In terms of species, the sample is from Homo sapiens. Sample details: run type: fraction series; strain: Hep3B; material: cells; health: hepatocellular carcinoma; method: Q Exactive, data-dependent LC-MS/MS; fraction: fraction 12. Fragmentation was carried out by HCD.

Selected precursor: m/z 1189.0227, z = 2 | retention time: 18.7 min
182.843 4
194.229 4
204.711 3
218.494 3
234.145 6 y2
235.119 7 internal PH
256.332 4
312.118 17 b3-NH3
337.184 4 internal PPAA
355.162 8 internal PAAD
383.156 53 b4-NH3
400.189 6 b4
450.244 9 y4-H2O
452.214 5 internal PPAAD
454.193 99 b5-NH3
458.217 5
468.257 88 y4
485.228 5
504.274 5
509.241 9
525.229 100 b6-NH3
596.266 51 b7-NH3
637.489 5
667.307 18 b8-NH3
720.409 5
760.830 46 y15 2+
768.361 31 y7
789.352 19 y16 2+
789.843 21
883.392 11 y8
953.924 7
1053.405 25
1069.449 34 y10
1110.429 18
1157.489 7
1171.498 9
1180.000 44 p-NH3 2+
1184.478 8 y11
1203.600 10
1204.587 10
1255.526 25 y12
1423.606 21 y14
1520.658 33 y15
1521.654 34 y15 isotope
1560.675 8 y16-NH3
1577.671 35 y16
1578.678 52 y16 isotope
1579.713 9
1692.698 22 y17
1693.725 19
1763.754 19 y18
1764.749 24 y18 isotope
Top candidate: QEAAAAAADGPPAADGEDGQDPHSK picked at isotope +1
Conf.: 0.90
Calculated monoisotopic mass: 2375.0262 Da; Share of listed intensity explained: 83%; Bond coverage: 13 of 24; Protein match: Thioredoxin domain-containing protein 5 (TXNDC5, Q8NBS9); Protein positions: 39-63; Observed mass: 2376.031 Da (M+1 peak)